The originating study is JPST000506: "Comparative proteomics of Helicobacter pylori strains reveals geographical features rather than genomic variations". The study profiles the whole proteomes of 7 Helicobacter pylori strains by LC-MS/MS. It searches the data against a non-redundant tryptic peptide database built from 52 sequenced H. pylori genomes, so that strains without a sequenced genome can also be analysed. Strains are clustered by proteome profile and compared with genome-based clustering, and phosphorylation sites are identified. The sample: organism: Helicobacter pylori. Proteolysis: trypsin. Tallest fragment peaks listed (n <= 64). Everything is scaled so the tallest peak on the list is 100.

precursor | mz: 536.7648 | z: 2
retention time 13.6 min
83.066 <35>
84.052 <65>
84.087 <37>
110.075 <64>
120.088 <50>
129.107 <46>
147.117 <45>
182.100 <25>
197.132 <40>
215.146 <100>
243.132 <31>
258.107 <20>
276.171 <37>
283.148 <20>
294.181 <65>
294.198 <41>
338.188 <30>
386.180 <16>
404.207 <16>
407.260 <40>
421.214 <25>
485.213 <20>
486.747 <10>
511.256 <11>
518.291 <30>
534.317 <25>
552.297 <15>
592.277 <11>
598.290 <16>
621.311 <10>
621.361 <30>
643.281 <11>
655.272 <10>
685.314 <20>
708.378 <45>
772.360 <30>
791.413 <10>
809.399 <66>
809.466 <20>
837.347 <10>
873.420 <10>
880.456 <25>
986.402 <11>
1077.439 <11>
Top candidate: QATSSLM(ox)YR, highly likely
Formula: C44H73N13O16S; Calculated monoisotopic mass: 1071.5019 Da; Error: +12.3 ppm; Explained intensity: 10%; Bond coverage: 5 of 8; Protein: Polyribonucleotide nucleotidyltransferase (pnp, Q9ZK11); Position in protein: 23-31; Taxon: Helicobacter pylori
Peak identities: {"338.188": "y2", "485.213": "y3", "598.290": "y4", "772.360": "y6", "873.420": "y7", "421.214": "y3-CH4SO"}